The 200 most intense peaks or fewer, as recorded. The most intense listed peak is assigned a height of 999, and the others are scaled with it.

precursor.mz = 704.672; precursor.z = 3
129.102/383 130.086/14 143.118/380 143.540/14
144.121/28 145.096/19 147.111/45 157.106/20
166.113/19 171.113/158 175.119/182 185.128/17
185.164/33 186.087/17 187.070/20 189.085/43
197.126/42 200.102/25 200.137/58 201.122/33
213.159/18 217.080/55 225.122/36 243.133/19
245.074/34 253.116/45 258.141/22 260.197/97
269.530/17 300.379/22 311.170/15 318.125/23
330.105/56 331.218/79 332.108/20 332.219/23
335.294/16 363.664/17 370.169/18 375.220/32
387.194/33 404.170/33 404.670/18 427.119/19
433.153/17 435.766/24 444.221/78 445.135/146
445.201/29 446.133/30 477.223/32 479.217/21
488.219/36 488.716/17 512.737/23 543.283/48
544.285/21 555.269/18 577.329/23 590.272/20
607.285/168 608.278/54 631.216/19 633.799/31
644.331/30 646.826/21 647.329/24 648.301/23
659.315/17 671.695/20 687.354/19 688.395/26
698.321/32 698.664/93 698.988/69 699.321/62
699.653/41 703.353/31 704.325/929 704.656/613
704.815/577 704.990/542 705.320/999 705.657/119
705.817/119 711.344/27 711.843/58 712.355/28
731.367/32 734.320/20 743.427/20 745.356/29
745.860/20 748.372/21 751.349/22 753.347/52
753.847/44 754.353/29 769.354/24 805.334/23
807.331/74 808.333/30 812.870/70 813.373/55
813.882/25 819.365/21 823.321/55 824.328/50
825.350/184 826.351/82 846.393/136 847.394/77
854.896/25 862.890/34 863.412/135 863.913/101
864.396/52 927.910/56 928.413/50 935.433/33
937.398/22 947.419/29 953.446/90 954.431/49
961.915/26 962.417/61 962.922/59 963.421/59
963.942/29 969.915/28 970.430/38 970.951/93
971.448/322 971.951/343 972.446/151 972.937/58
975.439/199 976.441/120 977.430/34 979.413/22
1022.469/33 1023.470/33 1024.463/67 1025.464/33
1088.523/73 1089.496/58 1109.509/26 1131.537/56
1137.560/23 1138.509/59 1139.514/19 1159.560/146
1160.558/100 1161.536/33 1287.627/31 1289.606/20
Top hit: AVSETSDELAKW[Dioxidation]YGPDRR, probability 35%
Neutral mass: 2110.994 Da
Explained peaks:
175.119,y1
331.218,y2
166.113,y2^2+
555.269,y8^2+
647.329,y10^2+
863.412,y14^2+
971.448,y16^2+
171.113,b2
258.141,b3
387.194,b4
1131.537,b11
157.106,y1-H2O
854.896,y14-NH3^2+
143.118,a2
698.664,prec-H2O^3+
698.988,prec-NH3^3+
332.108,internal SDE
433.153,internal ETSD
144.121,a2 iso1
332.219,y2 iso1
699.321,prec-NH3^3+ iso1
699.653,prec-NH3^3+ iso2
863.913,y14^2+ iso1
971.951,y16^2+ iso1
972.446,y16^2+ iso2

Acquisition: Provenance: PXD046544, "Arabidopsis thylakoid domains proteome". Material from Arabidopsis thaliana was analysed. The sample: strain: Col-0; genotype: wild type; material: thylakoid grana fraction. Protease used: trypsin. Tandem mass spectra were obtained on Q Exactive by means of HCD fragmentation.